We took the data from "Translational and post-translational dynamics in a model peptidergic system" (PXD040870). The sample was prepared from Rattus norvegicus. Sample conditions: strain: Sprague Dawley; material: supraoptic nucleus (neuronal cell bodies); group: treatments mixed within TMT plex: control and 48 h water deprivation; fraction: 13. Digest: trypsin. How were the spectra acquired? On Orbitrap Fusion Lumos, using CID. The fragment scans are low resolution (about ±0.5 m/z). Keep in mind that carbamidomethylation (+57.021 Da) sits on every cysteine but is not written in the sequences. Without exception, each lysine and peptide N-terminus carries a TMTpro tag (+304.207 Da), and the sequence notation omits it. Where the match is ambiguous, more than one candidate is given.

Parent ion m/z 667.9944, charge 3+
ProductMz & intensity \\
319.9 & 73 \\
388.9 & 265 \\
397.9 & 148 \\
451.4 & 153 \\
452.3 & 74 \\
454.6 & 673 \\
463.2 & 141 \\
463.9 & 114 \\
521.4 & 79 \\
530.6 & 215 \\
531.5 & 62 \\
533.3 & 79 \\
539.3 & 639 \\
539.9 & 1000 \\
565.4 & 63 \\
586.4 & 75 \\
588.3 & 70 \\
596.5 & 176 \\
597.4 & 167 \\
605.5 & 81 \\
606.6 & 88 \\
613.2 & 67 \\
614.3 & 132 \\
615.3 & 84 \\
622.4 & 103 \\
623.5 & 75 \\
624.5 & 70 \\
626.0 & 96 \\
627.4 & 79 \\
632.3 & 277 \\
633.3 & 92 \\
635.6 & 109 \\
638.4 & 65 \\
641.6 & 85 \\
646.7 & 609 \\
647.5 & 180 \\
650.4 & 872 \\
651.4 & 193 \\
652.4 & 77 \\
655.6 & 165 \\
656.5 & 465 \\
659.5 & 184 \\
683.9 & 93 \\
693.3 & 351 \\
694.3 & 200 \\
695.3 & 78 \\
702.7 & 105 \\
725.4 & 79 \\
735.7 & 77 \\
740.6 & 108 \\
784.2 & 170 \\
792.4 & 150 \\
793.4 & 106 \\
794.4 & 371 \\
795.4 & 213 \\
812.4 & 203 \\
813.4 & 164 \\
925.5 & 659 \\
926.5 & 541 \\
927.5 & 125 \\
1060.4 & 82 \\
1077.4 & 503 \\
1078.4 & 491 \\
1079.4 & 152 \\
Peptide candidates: {"FWSSLPSTVCNDER": "confident, 99%"}
Elemental formula: C81[13C]7H133N21[15N]2O28S
Mass error: +1.3 ppm
Matched intensity: 32%
Cleavages seen: 7 of 13
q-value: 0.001
Protein match: Glypican 4 (Gpc4, Q642B0)
Order not fixed by the main ion series: F1-W2, P6-T8, N11-R14
Fragment annotation:
- y4, 533.3
- y5, 693.3
- y6, 792.4
- y9, 1077.4
- y9^2, 539.3
- b2, 638.4
- b3, 725.4
- b4, 812.4
- b5, 925.5
- b9^2, 655.6
- b10^2, 735.7
- b4-H2O, 794.4
- b9-H2O^2, 646.7
- y5 13C, 694.3
- b4-H2O 13C, 795.4